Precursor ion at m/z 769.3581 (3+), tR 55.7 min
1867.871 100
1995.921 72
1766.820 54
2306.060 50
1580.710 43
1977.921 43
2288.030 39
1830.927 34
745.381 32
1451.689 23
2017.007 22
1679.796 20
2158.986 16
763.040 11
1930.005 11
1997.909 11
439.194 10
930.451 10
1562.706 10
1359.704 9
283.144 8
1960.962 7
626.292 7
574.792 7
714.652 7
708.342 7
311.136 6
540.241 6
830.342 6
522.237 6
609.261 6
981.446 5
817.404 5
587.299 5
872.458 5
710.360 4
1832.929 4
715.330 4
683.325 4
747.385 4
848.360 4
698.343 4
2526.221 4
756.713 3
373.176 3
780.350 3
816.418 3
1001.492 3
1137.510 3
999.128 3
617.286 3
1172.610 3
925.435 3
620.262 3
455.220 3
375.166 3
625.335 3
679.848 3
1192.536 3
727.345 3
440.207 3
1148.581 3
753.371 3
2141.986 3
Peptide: FYQTSVESTDFANAPEESRK
Reliability: almost certain
Modifications: none | Precursor error: +1.1 ppm | Bonds covered: 12 of 19 | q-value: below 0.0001 | Order not shown by the fragments: S8-D10, P15-K20
Identified fragments: 283.144 -> a2; 311.136 -> b2; 439.194 -> b3; 522.237 -> b4-H2O; 540.241 -> b4; 574.792 -> y10^2; 609.261 -> b5-H2O; 708.342 -> b6-H2O; 745.381 -> y6; 816.418 -> y7; 925.435 -> y17-H2O^2; 930.451 -> y8; 1001.492 -> y9; 1148.581 -> y10; 1451.689 -> y13; 1562.706 -> y14-H2O; 1580.710 -> y14; 1679.796 -> y15; 1766.820 -> y16; 1867.871 -> y17; 1977.921 -> y18-H2O; 1995.921 -> y18; 2141.986 -> y19-NH3; 2158.986 -> y19; 2306.060 -> precursor

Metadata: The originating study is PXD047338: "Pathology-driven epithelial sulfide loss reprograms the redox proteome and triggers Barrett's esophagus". Biological source: Homo sapiens. Peptides were produced with trypsin as the protease. Measured on timsTOF Pro 2.